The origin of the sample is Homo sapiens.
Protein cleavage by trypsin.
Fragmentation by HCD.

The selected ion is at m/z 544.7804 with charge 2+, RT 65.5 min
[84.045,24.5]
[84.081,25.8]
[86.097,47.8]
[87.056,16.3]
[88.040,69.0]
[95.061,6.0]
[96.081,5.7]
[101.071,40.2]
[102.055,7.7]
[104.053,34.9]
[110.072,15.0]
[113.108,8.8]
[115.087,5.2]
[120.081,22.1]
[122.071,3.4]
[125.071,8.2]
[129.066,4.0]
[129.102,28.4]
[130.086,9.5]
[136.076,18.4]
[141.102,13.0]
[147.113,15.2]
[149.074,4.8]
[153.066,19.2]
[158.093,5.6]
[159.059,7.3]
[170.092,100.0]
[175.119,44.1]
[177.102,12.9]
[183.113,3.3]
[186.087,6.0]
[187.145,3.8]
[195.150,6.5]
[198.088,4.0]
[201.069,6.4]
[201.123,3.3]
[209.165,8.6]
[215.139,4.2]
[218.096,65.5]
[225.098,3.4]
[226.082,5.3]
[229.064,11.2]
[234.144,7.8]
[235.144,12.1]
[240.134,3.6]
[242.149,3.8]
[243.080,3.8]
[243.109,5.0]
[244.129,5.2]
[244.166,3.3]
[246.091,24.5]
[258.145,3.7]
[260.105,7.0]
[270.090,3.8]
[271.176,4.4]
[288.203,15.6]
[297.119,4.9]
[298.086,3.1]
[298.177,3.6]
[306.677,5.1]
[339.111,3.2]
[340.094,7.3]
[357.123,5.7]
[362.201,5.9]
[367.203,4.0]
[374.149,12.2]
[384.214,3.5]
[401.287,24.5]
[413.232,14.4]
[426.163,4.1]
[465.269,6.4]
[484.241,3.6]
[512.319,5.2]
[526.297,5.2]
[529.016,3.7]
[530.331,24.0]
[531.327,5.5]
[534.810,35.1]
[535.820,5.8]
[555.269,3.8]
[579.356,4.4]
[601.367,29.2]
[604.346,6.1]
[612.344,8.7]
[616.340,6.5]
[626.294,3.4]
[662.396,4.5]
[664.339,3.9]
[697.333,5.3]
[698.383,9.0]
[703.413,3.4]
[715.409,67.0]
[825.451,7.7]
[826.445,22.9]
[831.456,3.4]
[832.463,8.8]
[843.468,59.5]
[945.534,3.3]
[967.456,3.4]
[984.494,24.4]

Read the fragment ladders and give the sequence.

Charge 2+ and m/z 544.7804 put the neutral mass of the precursor at 1087.546 Da.

With water plus a proton (19.018) as the starting point, the y ladder from the C-terminus reads:
y1 175.119: +156.101 = R
y2 288.203: +113.084 = L/I
y3 401.287: +113.084 = L/I
y4 530.331: +129.044 = E
y5 601.367: +71.036 = A
y6 715.409: +114.042 = N
y7 843.468: +128.059 = Q
How far from the last y ion to MH+? 245.09 = perhaps M + N (order unknown)

b ions in order from the N-terminus, measured from a proton (1.007):
b2 246.091: +245.084 = perhaps M + N (order unknown)
b3 374.149: +128.058 = Q

Result: [245.084]QNAELLR, incomplete where a mass is shown. Each L may be isoleucine.

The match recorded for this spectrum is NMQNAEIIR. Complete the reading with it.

245.084 Da is NM, whose residues add up to 245.083.
Whole peptide: calculated 1087.544 Da, measured 1087.546.

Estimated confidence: firm
Matched peaks: 175.119 y1+, 288.203 y2+, 401.287 y3+, 530.331 y4+, 601.367 y5+, 715.409 y6+, 843.468 y7+, 246.091 b2+, 374.149 b3+, 158.093 y1-NH3+, 271.176 y2-NH3+, 512.319 y4-H2O+, 698.383 y6-NH3+, 825.451 y7-H2O+, 826.445 y7-NH3+, 413.232 y7-H2O++, 229.064 b2-NH3+, 357.123 b3-NH3+, 87.056 a1+, 218.096 a2+, 186.087 int NA, 243.109 int QN, 260.105 int MQ, 84.045 E-H2O immonium, 86.097 L/I immonium, 101.071 Q immonium, 102.055 E immonium, 104.053 M immonium